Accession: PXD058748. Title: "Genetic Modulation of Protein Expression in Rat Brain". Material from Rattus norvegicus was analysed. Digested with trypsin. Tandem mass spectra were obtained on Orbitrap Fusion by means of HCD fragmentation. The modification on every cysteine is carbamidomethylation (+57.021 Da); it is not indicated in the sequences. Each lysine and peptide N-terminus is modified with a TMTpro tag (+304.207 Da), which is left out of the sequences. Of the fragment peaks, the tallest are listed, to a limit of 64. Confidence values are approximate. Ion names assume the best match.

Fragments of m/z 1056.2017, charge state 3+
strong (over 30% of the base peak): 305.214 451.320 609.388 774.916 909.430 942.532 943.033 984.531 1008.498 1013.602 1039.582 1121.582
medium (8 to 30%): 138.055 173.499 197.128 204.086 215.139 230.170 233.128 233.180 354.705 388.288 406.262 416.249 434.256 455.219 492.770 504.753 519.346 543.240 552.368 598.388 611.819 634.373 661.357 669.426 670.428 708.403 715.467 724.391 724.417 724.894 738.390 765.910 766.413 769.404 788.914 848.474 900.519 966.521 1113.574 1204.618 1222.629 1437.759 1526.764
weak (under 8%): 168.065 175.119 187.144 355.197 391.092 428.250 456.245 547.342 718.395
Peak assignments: 305.21 is whole tag; 391.09 is int. DCD; 406.26 is b1+; 451.32 is y1+; 492.77 is y6++; 519.35 is b2+; 543.24 is int. PSGTAE; 552.37 is y2+; 609.39 is y3+; 634.37 is b3+; 724.42 is y4+; 909.43 is b5+; 966.52 is y6-H2O+; 984.53 is y6+; 1008.50 is b6+; 1113.57 is y7+; 1121.58 is b7+; 1204.62 is b8-H2O+; 1222.63 is b8+; 1526.76 is y12+
Candidates, best first:
1) TIDCDVITLM[Oxidation]GTPSGTAEPYDGTK | 0.99
PTMs: oxidation on M10
Monoisotopic mass: 3165.5707 Da
Explained intensity: 41%
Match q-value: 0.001
Species: Rattus norvegicus
Residues the ladder does not order: C4-D5, L9-T12, P13-A17, P19-Y20